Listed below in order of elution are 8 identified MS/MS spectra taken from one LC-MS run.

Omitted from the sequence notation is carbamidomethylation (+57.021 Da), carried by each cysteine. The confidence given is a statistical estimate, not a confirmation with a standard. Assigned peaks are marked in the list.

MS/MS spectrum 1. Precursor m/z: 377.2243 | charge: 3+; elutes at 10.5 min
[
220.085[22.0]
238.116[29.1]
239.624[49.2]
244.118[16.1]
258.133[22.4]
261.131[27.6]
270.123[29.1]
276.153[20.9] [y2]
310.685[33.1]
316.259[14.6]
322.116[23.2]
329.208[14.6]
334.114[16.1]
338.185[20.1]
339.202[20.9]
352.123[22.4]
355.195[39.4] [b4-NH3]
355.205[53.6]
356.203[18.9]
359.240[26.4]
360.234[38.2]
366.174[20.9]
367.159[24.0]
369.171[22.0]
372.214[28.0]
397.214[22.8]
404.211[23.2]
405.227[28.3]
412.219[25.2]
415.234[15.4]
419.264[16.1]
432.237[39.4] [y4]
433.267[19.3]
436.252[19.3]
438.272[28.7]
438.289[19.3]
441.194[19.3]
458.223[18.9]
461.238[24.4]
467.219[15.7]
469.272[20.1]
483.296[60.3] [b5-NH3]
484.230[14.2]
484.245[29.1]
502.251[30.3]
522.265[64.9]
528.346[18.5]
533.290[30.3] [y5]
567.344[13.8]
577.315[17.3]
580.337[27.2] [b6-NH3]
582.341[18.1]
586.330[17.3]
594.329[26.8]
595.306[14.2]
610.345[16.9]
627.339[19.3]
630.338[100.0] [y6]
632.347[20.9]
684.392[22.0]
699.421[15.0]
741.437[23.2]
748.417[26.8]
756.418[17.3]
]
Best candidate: KATAKPTGVEK (90%)
Calculated monoisotopic mass: 1128.6503 Da | Protein: Small-conductance mechanosensitive channel (mcsS, A0A0H3CDV2) | Location: 317-327 | Order taken from the database: K1-K5, G8-V9, E10-K11

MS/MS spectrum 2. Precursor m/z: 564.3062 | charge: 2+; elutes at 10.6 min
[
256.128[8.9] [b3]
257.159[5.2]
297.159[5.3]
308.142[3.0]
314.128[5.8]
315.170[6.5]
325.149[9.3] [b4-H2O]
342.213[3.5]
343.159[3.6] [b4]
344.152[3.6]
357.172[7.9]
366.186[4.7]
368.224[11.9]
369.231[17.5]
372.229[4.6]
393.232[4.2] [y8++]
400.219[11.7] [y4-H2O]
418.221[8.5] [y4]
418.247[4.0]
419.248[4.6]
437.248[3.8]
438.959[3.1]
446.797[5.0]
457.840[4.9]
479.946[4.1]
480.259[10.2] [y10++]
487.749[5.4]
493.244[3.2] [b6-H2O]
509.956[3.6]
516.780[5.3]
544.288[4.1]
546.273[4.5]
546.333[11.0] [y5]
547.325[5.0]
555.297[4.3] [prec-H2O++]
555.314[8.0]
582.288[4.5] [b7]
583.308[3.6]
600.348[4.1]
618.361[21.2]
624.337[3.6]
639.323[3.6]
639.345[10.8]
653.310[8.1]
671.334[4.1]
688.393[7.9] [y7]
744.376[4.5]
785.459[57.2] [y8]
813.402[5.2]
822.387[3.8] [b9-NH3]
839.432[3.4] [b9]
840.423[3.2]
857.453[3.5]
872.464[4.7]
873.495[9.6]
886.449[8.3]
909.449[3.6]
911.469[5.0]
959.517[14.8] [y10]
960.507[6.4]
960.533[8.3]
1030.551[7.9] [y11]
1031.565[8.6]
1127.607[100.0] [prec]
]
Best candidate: PASSPAAKEAAK (99%)
Calculated monoisotopic mass: 1126.5982 Da | Protein: DUF883 domain-containing protein (CCNA_03674, A0A0H3CC69) | Location: 2-13 | Order taken from the database: A10-K12

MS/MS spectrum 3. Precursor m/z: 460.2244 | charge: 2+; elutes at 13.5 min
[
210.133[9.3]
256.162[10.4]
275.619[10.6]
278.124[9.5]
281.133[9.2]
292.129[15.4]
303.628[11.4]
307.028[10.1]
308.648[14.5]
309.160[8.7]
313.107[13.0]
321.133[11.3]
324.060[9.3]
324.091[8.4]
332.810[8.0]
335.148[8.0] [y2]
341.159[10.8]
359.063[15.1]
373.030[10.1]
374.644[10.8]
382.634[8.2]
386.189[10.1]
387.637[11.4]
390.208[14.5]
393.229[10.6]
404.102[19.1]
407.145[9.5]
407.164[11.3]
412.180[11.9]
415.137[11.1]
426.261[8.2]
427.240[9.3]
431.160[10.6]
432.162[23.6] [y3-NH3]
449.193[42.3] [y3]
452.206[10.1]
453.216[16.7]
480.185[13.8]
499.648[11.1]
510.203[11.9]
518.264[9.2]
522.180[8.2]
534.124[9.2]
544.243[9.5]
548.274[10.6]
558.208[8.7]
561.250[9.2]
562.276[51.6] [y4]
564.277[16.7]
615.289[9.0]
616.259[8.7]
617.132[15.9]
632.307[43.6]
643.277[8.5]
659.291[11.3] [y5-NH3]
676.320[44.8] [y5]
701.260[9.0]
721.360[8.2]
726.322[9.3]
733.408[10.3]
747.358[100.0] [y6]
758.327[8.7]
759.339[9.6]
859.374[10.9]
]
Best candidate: ATANINCR (99%)
Calculated monoisotopic mass: 918.4341 Da | Protein: N-acyl-L-amino acid amidohydrolase (CCNA_03347, A0A0H3CEN1) | Location: 340-347 | Order taken from the database: A1-T2, C7-R8

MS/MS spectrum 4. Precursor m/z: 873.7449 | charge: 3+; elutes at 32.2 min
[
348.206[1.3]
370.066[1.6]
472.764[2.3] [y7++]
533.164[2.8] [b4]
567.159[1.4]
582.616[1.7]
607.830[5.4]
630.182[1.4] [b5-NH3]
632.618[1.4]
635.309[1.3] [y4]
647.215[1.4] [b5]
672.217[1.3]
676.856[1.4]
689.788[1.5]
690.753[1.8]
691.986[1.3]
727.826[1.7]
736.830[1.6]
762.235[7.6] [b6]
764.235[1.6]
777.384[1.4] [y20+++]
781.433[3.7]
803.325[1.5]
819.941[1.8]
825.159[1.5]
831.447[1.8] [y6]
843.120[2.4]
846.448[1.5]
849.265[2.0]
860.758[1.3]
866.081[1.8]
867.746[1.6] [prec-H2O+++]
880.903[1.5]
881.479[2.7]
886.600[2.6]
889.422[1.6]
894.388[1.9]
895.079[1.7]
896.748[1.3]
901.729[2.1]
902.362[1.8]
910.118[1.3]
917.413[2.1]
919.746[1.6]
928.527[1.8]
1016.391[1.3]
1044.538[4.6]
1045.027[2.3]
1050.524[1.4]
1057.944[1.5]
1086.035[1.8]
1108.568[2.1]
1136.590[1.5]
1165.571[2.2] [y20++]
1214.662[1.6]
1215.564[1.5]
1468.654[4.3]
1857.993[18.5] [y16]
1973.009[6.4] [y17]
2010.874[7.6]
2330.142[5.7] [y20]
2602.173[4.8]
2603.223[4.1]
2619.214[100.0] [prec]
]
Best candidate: CEDQNDPAEPLHPTALPVHHWR (90%)
Calculated monoisotopic mass: 2618.2085 Da | Protein: GT1 family glyscosyl transferase (CCNA_01055, A0A0H3C5D1) | Location: 38-59 | Order taken from the database: C1-E2, D3-Q4, P7-A15, P17-V18, H19-R22

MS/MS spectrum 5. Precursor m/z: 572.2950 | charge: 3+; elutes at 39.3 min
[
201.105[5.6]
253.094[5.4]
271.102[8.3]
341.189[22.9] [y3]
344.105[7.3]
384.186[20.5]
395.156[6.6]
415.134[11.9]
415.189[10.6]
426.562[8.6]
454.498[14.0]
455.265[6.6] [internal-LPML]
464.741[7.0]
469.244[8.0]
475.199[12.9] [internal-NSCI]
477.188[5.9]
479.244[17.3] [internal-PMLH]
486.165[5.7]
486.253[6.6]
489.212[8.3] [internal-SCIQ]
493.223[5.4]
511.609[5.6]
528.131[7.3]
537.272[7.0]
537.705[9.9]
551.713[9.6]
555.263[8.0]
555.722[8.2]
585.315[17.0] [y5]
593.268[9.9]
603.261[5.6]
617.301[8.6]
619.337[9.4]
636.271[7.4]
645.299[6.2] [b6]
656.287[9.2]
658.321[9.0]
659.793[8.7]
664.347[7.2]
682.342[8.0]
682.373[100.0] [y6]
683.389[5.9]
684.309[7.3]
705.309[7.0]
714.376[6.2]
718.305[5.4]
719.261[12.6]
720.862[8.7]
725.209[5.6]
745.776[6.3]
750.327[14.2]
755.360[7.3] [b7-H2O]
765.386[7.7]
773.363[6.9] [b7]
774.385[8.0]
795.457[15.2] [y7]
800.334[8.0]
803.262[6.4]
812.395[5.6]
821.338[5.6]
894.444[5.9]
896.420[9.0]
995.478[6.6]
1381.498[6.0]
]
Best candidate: AVNSCIQFLPMLHGK (90%)
Calculated monoisotopic mass: 1713.8695 Da | Protein: Xanthine dehydrogenase small subunit (CCNA_02702, A0A0H3CB95) | Location: 66-80 | Order taken from the database: A1-I6, M11-L12, H13-K15

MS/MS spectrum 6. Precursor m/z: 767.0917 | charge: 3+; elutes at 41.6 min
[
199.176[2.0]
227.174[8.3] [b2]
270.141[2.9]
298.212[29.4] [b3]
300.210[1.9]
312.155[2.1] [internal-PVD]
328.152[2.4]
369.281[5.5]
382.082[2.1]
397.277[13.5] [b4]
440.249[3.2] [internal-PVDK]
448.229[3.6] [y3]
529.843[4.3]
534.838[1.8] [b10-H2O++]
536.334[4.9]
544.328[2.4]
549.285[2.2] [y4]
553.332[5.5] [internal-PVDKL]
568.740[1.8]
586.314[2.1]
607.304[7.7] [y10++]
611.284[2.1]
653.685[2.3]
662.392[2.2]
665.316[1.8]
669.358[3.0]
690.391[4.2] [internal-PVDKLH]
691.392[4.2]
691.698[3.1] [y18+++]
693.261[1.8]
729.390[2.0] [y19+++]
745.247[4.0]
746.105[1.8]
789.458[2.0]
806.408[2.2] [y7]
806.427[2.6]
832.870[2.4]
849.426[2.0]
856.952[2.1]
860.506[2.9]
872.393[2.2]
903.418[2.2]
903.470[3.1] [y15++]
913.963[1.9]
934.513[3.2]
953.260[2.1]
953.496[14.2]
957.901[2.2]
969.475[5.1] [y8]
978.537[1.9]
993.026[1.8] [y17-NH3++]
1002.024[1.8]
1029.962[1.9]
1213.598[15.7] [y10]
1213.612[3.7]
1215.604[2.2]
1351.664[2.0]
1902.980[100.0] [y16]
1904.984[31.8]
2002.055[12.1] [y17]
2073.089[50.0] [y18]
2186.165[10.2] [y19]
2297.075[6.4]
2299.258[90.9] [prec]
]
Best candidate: ILAVPVDKLHPFYTGVTSWR (99%)
Calculated monoisotopic mass: 2298.2525 Da | Protein: Inorganic pyrophosphatase (ppa, Q9AC20) | Location: 106-125 | Order taken from the database: V6-H10, P11-F12, T14-V16, S18-R20

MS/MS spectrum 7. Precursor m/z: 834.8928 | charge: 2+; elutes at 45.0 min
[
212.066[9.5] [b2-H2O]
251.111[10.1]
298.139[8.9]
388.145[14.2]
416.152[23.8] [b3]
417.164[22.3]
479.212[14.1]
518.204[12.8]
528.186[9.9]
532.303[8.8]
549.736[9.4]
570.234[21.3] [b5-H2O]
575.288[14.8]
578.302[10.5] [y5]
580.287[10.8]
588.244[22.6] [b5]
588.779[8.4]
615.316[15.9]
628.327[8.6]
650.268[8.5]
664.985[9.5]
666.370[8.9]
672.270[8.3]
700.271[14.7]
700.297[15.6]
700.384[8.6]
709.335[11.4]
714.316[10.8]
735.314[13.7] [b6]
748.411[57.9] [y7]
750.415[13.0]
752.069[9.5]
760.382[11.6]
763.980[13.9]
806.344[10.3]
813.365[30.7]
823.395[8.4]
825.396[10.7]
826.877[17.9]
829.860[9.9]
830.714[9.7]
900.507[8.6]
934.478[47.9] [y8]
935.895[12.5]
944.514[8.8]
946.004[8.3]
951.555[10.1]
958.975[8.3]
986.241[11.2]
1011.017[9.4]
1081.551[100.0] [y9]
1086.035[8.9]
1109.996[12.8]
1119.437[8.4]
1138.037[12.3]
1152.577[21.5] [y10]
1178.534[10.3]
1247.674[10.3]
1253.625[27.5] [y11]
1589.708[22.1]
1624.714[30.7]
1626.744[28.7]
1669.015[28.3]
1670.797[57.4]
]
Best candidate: NDWTAFWGINM(ox)IGK (90%)
Calculated monoisotopic mass: 1667.7766 Da | Protein: TonB-dependent outer membrane receptor (CCNA_01155, A0A0H3C8S1) | Location: 874-887 | Order taken from the database: N1-W3, G8-I9, N10-K14

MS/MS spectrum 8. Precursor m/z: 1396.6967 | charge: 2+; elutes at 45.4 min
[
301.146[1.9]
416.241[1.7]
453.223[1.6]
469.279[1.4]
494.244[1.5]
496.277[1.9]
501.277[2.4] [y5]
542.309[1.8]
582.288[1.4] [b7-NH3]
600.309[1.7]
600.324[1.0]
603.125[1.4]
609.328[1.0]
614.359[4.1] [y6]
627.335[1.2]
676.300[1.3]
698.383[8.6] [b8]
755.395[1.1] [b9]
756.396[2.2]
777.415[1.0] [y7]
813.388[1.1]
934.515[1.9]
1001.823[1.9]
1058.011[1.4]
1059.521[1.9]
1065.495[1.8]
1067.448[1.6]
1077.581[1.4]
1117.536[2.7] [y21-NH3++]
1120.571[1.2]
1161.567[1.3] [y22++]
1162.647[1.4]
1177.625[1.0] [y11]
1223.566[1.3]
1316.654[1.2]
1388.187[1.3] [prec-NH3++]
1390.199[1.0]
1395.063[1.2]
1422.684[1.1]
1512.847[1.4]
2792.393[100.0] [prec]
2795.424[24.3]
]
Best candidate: VTQAAAGVGPWDYDLATGELYLSPAAR (90%)
Calculated monoisotopic mass: 2791.3817 Da | Protein: histidine kinase (CCNA_02967, A0A0H3CBZ2) | Location: 159-185 | Order taken from the database: V1-A5, A6-V8, P10-A16, T17-L20, S23-R27

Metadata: The origin of the sample is Caulobacter vibrioides NA1000. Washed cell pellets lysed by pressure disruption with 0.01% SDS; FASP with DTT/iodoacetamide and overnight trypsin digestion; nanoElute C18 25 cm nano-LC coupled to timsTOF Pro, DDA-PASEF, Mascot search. Experimental condition: strain: NA1000; material: whole cells. Proteins were proteolysed with trypsin. The experiment used timsTOF Pro as its mass spectrometer.